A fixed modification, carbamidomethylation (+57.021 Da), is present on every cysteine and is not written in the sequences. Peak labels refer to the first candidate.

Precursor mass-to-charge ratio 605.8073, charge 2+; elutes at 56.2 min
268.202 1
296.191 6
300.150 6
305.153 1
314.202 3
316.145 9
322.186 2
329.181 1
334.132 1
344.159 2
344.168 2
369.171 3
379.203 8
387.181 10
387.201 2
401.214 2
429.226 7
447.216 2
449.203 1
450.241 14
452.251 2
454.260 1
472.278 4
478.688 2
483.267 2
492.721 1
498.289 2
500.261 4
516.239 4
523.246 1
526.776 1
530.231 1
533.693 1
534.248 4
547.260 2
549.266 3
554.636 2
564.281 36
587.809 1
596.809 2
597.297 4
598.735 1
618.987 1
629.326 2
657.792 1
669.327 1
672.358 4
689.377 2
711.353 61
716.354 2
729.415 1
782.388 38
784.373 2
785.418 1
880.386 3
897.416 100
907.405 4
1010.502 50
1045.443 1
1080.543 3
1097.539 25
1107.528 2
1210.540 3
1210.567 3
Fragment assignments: 296.19 -> b3-H2O+; 300.15 -> IDA internal; 305.15 -> y2-NH3+; 314.20 -> b3+; 316.15 -> SID internal; 322.19 -> y2+; 379.20 -> y3+; 387.18 -> SIDA internal; 429.23 -> b4+; 447.22 -> IDAF internal; 449.20 -> y8++; 450.24 -> y4+; 500.26 -> b5+; 547.26 -> y5-NH3+; 549.27 -> y10++; 564.28 -> y5+; 596.81 -> p-H2O++; 597.30 -> p-NH3++; 629.33 -> b6-H2O+; 711.35 -> y6+; 782.39 -> y7+; 880.39 -> y8-NH3+; 897.42 -> y8+; 1010.50 -> y9+; 1097.54 -> y10+
Proposed sequence: ISIDAFNAGFR (confidence 0.99)
Explained intensity: 84%
Bonds covered: 9 of 10

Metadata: Proteins were digested with trypsin.